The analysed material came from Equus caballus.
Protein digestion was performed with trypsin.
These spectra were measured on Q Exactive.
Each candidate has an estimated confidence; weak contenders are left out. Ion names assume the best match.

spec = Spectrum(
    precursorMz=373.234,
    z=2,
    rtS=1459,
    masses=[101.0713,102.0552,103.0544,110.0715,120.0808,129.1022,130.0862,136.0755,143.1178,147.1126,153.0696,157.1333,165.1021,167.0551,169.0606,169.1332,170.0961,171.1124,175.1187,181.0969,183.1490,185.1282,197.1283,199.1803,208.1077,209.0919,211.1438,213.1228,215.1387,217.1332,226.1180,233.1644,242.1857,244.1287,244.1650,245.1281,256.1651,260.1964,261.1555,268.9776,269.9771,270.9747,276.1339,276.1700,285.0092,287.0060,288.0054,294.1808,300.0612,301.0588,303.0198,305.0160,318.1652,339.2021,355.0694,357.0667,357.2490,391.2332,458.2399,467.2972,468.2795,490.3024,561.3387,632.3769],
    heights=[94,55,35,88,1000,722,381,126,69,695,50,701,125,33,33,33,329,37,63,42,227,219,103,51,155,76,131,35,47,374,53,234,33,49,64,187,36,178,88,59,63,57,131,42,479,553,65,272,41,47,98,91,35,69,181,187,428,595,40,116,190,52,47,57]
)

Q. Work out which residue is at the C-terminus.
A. Lysine, i.e. K.

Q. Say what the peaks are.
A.
147.1126 y1+
294.1808 y2+
391.2332 y3+
490.3024 y4+
561.3387 y5+
185.1282 b2+
256.1651 b3+
129.1022 y1-H2O+
130.0862 y1-NH3+
276.1700 y2-H2O+
157.1333 a2+
120.0808 F immonium

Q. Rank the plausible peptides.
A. ALAVPFK
Assignment confidence: probable

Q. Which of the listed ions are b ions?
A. b2 and b3.

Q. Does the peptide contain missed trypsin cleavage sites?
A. None.

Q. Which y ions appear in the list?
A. y1, y2, y3, y4 and y5.